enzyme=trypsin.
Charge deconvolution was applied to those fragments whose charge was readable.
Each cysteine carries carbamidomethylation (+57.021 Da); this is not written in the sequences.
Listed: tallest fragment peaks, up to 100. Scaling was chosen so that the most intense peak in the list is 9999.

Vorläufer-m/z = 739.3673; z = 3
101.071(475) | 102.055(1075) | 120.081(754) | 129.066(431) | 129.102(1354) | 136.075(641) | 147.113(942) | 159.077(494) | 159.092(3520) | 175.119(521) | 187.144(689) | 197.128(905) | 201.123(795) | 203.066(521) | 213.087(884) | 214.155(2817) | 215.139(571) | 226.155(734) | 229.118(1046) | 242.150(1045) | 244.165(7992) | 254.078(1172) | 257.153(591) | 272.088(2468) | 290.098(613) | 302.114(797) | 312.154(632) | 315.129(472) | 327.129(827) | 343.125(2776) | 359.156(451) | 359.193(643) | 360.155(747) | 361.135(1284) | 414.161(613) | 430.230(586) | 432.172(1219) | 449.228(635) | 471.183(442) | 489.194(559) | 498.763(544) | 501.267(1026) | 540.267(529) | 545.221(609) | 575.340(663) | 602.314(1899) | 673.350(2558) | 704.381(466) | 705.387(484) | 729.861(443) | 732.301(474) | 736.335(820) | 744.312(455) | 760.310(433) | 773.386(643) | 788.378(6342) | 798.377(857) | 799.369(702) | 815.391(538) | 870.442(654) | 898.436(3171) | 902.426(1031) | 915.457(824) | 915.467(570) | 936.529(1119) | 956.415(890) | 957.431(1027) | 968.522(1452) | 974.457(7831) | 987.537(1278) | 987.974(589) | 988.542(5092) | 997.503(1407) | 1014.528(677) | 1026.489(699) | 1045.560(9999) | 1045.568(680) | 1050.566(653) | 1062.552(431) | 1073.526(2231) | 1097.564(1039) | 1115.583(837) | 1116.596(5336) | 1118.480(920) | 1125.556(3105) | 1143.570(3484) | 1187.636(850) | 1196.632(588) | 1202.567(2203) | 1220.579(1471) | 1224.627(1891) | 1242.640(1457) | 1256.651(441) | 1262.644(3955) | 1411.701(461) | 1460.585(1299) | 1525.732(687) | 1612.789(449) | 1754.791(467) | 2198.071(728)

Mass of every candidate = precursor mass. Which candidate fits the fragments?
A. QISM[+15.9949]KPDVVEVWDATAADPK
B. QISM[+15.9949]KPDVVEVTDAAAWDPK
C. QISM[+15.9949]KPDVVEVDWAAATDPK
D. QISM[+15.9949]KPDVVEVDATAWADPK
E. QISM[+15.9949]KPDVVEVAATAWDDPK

Choice A (QISM[+15.9949]KPDVVEVWDATAADPK).

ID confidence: 0.99
Matched peaks: 101.071 = a1 | 102.055 = Imm-E | 129.102 = y1-H2O | 147.113 = y1 | 159.092 = Imm-W | 201.123 = int. IS | 213.087 = int. PD | 214.155 = a2 | 226.155 = y2-H2O | 229.118 = int. VE | 242.150 = b2 | 244.165 = y2 | 302.114 = int. WD | 312.154 = b3-NH3 | 359.156 = int. DATA | 359.193 = y3 | 430.230 = y4 | 449.228 = b8-H2O++ | 498.763 = b9-H2O++ | 501.267 = y5 | 540.267 = int. PDVVE | 602.314 = y6 | 673.350 = y7 | 788.378 = y8 | 798.377 = b7-H2O | 799.369 = b7-NH3 | 898.436 = b8-NH3 | 915.457 = b8 | 957.431 = y9-NH3 | 974.457 = y9 | 987.974 = y18++ | 997.503 = b9-NH3 | 1014.528 = b9 | 1026.489 = b19-H2O++ | 1073.526 = y10 | 1115.583 = a10 | 1125.556 = b10-H2O | 1143.570 = b10 | 1202.567 = y11 | 1224.627 = b11-H2O | 1242.640 = b11 | 1411.701 = b12-NH3 | 1525.732 = b13-H2O | 1612.789 = y15